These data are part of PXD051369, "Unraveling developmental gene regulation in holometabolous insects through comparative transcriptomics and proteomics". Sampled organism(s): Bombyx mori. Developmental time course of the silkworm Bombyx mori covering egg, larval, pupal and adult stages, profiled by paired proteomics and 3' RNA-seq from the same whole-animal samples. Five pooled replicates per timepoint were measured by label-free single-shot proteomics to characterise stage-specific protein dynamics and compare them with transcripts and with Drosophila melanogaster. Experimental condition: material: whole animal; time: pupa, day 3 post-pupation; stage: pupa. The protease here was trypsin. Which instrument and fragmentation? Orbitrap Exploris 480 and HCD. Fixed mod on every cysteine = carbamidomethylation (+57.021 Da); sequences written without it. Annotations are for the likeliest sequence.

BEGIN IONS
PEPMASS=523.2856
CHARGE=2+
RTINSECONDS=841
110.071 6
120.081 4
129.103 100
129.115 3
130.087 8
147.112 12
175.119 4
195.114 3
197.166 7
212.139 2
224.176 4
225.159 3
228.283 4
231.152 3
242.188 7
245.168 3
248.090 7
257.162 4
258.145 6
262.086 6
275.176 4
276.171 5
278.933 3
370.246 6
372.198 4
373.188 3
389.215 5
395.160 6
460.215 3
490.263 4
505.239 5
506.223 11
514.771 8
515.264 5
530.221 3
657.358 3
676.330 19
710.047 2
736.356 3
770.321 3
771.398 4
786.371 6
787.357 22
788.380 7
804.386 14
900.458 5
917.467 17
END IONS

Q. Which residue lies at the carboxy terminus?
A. Lysine, written K.

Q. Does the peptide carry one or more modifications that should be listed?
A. No, none.

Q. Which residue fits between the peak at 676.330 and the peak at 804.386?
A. The difference is 128.056, which corresponds to glutamine (Q), residue mass 128.059.

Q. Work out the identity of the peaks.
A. 147.112 y1, 275.176 y2, 389.215 y3, 490.263 y4, 676.330 y6, 804.386 y7, 917.467 y8, 242.188 b2, 370.246 b3, 657.358 b6, 771.398 b7, 129.103 y1-H2O, 130.087 y1-NH3, 257.162 y2-H2O, 258.145 y2-NH3, 786.371 y7-H2O, 787.357 y7-NH3, 900.458 y8-NH3, 224.176 b2-H2O, 225.159 b2-NH3, 514.771 p-NH3++

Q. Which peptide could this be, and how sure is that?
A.
  KLQGETNQK - almost certain

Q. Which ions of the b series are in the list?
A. b2, b3, b6 and b7.